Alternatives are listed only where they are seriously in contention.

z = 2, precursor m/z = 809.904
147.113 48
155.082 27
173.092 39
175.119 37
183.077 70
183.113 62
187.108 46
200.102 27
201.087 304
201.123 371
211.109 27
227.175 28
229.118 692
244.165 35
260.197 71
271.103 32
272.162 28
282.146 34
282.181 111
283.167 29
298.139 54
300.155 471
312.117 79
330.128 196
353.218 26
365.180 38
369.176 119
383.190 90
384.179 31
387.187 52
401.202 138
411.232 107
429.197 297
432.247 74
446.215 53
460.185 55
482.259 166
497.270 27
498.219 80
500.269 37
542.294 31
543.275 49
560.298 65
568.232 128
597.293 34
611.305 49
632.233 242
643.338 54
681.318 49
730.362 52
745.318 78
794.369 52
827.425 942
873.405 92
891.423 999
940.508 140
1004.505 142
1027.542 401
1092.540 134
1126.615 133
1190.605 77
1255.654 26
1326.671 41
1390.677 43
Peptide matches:
1. VEAEVSLPSM(ox)QGDLK (prob. 0.99)
PTMs: oxidation on M10
Chemical formula: C68H115N17O26S
Calculated mass: 1617.7920 Da
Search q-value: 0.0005
Species: Homo sapiens
Measured neutral mass: 1617.793 Da
Fragment matches:
891.423  y_8+
827.425  y_8-CH4SO+
229.118  b_2+
300.155  b_3+
1027.542  y_10-CH4SO+
201.123  a_2+
201.087  int EA
429.197  b_4+
632.233  int PSM(ox)QGD
330.128  int EAE
1004.505  y_9+
940.508  y_9-CH4SO+
401.202  a_4+
1126.615  y_11-CH4SO+
873.405  y_8-H2O+
312.117  int EAE-H2O
1190.605  y_11+
432.247  y_4+
260.197  y_2+
183.077  int EA-H2O
560.298  y_5+
460.185  int PSM(ox)Q
643.338  y_6-CH4SO+
446.215  y_8++
387.187  int AEVS
794.369  y_7+
543.275  y_5-NH3+
147.113  y_1+
187.108  int VS
1390.677  y_13+
173.092  int EA-CO
282.146  b_3-H2O+
597.293  b_6-H2O+
542.294  y_5-H2O+
272.162  a_3+
211.109  b_2-H2O+
1255.654  y_12-CH4SO+

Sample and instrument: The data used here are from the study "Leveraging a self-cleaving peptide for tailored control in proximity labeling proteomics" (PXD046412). The analysed material came from Homo sapiens. The study tests a T2A self-cleaving peptide and a non-cleavable mutant as matched controls for TurboID proximity labeling, so that the protein of interest is present in both experimental and control setups. It is applied to find interactors of the glucocorticoid receptor and the SARS-CoV-2 nucleocapsid and NSP7 proteins in doxycycline-inducible human cells. Conditions of this sample: material: cells; extract: streptavidin pull-down of biotinylated proteins. Peptides were produced with trypsin as the protease. Mass spectrometer: Q Exactive HF. Peaks come from MaxQuant's processed lists, in which most multiply charged fragments are given as 1+.